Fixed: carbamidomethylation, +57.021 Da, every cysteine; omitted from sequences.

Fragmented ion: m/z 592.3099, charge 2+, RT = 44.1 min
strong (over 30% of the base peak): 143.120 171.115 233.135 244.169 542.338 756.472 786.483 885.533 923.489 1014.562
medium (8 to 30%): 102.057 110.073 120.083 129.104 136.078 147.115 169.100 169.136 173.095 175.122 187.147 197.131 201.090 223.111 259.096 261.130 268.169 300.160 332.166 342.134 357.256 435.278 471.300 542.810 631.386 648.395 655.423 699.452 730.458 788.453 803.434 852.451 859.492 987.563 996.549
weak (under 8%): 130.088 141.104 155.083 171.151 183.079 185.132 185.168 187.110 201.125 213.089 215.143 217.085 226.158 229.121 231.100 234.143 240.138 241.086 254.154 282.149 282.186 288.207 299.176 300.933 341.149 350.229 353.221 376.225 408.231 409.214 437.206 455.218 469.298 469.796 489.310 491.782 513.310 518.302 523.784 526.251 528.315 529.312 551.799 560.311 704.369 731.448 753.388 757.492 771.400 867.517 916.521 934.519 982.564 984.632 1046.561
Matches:
1. M(+15.99)LAGM(+15.99)NVFIR, almost certain, 99%
Chemical formula: C51H86N14O14S2 | Calculated monoisotopic mass: 1182.5889 Da | Error: +13.8 ppm | Share of listed intensity explained: 22% | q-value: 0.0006 | Measured neutral mass: 1182.605 Da | Residues whose order the peaks leave open: M1-L2, G4-M5, N6-V7
Labelled peaks: a2 (233.135) | y8 (923.489) | y8-CH4SO (859.492) | b2 (261.130) | y7 (852.451) | y7-CH4SO (788.453) | y1 (175.122) | y3 (435.278) | b3 (332.166) | b2-CH4SO (197.131) | b3-CH4SO (268.169) | imm. F (120.083) | y5 (648.395) | parent-CH4SO++ (560.311) | y2 (288.207)
Apparently also in the isolation window: EAVVSPIIGATK, 2+, precursor 592.86. Ions: y1 (147.115) | b2 (201.090) | b3 (300.160) | y4 (376.225) | y5 (489.310) | y7 (699.452) | y8 (786.483)

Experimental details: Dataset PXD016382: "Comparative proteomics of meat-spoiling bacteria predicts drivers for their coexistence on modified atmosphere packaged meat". Experimental condition: material: bacterial cells; medium: meat simulation medium; time: exponential growth phase. Proteins were subjected to digestion with trypsin. The fragmentation method was HCD, and the measurements were made on Q Exactive HF-X.